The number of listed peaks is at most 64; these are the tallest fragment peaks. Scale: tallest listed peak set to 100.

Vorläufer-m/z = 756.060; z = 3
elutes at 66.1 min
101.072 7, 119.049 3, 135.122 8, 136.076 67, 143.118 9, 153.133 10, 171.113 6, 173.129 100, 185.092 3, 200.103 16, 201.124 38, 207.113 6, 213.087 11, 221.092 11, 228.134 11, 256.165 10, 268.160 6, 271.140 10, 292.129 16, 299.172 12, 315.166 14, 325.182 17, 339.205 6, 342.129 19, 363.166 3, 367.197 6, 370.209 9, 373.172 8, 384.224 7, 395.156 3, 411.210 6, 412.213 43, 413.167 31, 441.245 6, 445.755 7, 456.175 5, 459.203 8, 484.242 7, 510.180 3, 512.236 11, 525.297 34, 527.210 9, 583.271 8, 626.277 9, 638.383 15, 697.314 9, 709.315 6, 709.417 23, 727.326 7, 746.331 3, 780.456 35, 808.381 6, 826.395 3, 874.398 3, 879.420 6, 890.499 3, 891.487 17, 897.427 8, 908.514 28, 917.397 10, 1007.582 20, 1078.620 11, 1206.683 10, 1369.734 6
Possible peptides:
1. SINPDEAVAYGAAVQAAILSGDK[Label:13C(6)]	confident
Modifications: a heavy SILAC label on K23
Chemical formula: C92[13C]6H158N26O35
Theoretical neutral mass: 2265.1584 Da
Matched intensity: 84%
Bond coverage: 16 of 22
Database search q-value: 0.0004
Protein: Heat shock cognate 71 kDa protein (Hspa8, P63017)
Species: Mus musculus
Order not fixed by the main ion series: S1-I2, P4-A7, G11-A12, L19-S20
Annotated peaks: 173.129 = a2; 136.076 = imm Y; 201.124 = b2; 780.456 = y8; 525.297 = y5; 413.167 = internal-PDEA; 908.514 = y9; 709.417 = y7; 1007.582 = y10; 342.129 = internal-PDE; 891.487 = y9-NH3; 325.182 = y3; 292.129 = internal-AYG; 200.103 = internal-QA; 638.383 = y6; 315.166 = b3; 299.172 = internal-AVQ; 228.134 = internal-IN; 221.092 = internal-YG; 512.236 = internal-PDEAV; 1078.620 = y11; 213.087 = internal-PD; 1206.683 = y13; 256.165 = internal-AAI; 271.140 = internal-QAA; 153.133 = y1; 143.118 = internal-AV-CO; 370.209 = internal-AAVQ; 583.271 = internal-PDEAVA; 373.172 = internal-LSGD; 135.122 = y1-H2O; 897.427 = b9; 101.072 = imm Q; 727.326 = b7; 445.755 = y9-H2O^2; 384.224 = internal-QAAI; 879.420 = b9-H2O; 709.315 = b7-H2O; 171.113 = internal-AV; 268.160 = y2; 808.381 = b8-H2O; 1369.734 = y14; 456.175 = internal-NPDE; 363.166 = internal-AYGA; 826.395 = b8; 185.092 = internal-PD-CO; 890.499 = y9-H2O

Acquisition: The specimen is from Mus musculus. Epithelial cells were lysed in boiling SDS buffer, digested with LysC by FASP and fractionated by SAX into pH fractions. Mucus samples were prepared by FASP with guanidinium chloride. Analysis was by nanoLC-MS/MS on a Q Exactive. Tandem mass spectra were obtained by HCD.